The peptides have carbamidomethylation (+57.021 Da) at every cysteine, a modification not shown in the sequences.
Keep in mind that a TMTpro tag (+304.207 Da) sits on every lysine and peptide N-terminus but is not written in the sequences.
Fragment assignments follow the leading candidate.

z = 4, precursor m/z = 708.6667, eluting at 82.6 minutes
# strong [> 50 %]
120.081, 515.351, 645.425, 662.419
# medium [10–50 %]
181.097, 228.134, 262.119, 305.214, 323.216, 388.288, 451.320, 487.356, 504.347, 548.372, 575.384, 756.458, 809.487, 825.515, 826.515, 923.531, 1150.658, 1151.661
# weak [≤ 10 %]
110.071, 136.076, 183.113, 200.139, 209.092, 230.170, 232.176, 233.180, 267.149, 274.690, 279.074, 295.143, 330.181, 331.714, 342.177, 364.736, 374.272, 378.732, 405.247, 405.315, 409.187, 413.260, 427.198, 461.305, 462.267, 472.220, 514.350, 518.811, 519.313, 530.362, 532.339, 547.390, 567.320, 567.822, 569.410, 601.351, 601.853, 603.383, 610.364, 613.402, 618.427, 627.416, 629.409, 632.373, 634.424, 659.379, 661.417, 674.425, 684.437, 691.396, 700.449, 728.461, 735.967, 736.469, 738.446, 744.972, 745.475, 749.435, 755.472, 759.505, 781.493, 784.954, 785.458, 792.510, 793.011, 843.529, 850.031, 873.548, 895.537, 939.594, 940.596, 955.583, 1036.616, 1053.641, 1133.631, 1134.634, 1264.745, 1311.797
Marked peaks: 451.320: y1+ | 548.372: y2+ | 274.690: y2++ | 645.425: y3+ | 323.216: y3++ | 749.435: y8++ | 784.954: y9++ | 515.351: b2+ | 662.419: b3+ | 809.487: b4+ | 923.531: b5+ | 1036.616: b6+ | 1150.658: b7+ | 530.362: y2-H2O+ | 627.416: y3-H2O+ | 728.461: y4-H3PO4+ | 364.736: y4-H3PO4++ | 825.515: y5-H3PO4+ | 413.260: y5-H3PO4++ | 629.409: y6-H3PO4++ | 700.449: y8-H3PO4++ | 735.967: y9-H3PO4++ | 792.510: y10-H3PO4++ | 1133.631: b7-NH3+ | 374.272: a1+ | 487.356: a2+ | 634.424: a3+ | 781.493: a4+ | 895.537: a5+ | 200.139: internal NL-CO | 228.134: internal NL | 262.119: internal FN | 267.149: internal FF-CO | 279.074: internal PT(ph) | 295.143: internal FF | 342.177: internal NLN | 409.187: internal FFN | 504.347: internal AK | 575.384: internal AAK | 120.081: imm. F | 305.214: whole tag | 736.469: y9-H3PO4++ isotope | 785.458: y9++ isotope | 793.011: y10-H3PO4++ isotope | 1151.661: b7+ isotope
Assignment: PIFFNLNIAAAKPT(ph)PPK
Confidence: very high
Mods: phosphorylation on T14
Calculated mass: 2830.6332 Da
Precursor error: +1.6 ppm
Matched intensity: 72%
Backbone bonds with an ion: 11 of 16
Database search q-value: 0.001
Taxon: Homo sapiens
Observed mass: 2830.638 Da
Residues whose order the peaks leave open: P1-I2, A10-T14

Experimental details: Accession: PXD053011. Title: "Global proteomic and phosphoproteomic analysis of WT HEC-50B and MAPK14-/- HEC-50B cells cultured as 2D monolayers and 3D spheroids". The specimen is from Homo sapiens. The study asks how 3D spheroid culture, which mimics malignant peritoneal effusion, changes the proteome and phosphoproteome of high grade endometrial carcinoma cells, and whether the kinase MAPK14 (p38a) is needed for these changes. Wild type and MAPK14 knockout HEC-50B cells were grown as 2D monolayers or 3D spheroids for 12 days in biological triplicate, then TMTpro 16plex labelled and pooled. These runs are the phosphopeptide-enriched fractions of the pooled plex. Enzymatic digestion was performed using trypsin. Recorded with HCD fragmentation (instrument: Orbitrap Exploris 480).